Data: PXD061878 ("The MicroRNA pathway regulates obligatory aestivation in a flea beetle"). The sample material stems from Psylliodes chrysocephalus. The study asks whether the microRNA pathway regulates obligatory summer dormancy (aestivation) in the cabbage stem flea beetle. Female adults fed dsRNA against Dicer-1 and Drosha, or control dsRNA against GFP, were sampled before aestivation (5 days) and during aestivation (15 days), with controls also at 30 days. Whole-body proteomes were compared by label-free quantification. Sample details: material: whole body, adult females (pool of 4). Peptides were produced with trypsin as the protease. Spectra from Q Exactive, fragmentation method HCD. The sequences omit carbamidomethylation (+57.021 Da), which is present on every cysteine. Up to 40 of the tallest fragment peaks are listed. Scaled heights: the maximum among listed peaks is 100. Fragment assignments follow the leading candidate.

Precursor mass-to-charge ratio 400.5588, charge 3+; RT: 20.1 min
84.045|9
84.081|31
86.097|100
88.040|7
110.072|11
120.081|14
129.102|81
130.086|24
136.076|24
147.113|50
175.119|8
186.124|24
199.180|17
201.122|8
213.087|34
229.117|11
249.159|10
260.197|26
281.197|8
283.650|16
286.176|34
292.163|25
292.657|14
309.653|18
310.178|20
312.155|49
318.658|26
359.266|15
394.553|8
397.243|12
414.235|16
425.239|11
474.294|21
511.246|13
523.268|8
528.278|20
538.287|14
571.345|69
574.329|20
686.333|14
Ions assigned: y1 +K = 147.11, y2 +I = 260.20, y3 +V = 359.27, y4 +D = 474.29, y5 +P = 571.35, y5^2+ = 286.18, b2 +GK = 186.12, b4 +LD = 414.24, b5 +N = 528.28, y1-H2O = 129.10, y1-NH3 = 130.09, b3-H2O = 281.20, b5-NH3 = 511.25, parent-H2O^3+ = 394.55, internal LD-CO = 201.12, internal PD = 213.09, internal LD = 229.12, internal PDV = 312.16, internal PDVI = 425.24, Imm-K-NH3 = 84.08, Imm-L/I = 86.10, Imm-D = 88.04
Putative IDs:
#1 GKLDNTPDVIK, 99%
Mods: none
Calculated mass: 1198.6558 Da
Matched intensity: 70%
Cleavages seen: 8 of 10
Source protein: Isocitrate dehydrogenase [NADP] (PSYICH_LOCUS5210, A0A9P0CM69)
Protein positions: 376-386
Species: Psylliodes chrysocephalus
Precursor neutral mass: 1198.655 Da
Residues the ladder does not order: G1-K2, L3-D4